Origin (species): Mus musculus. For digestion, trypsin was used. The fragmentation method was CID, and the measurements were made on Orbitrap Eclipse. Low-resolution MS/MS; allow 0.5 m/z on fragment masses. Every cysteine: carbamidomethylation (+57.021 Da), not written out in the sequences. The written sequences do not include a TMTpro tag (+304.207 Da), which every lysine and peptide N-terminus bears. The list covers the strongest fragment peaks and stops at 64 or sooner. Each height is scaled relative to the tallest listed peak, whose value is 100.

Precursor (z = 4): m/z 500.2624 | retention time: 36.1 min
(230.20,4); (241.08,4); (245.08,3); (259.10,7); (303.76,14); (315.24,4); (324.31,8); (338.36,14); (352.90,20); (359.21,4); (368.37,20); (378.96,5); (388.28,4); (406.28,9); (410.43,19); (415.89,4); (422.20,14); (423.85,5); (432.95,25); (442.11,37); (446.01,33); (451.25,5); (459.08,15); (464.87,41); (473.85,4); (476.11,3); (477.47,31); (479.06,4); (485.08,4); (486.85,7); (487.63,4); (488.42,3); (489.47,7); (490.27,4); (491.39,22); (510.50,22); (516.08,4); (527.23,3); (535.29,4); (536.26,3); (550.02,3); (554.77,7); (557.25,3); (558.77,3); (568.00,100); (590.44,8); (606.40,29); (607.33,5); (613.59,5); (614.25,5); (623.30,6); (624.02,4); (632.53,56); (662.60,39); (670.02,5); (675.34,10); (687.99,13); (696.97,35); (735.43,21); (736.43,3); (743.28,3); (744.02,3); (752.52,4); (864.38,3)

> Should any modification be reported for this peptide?
Nope.

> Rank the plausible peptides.
TAEEEDEADPKR
P(correct): 0.99

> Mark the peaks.
352.90 [y3++ +PKR], 410.43 [y4++ +D], 446.01 [y5++ +A], 510.50 [y6++ +E], 568.00 [y7++ +D], 632.53 [y8++ +E], 422.20 [y8+++], 696.97 [y9++ +E], 406.28 [b1 +T], 477.47 [b2 +A], 606.40 [b3 +E], 735.43 [b4 +E], 368.37 [b4++], 864.38 [b5 +E], 432.95 [b5++], 590.44 [b8++ or y2-NH3], 736.43 [b4 13C]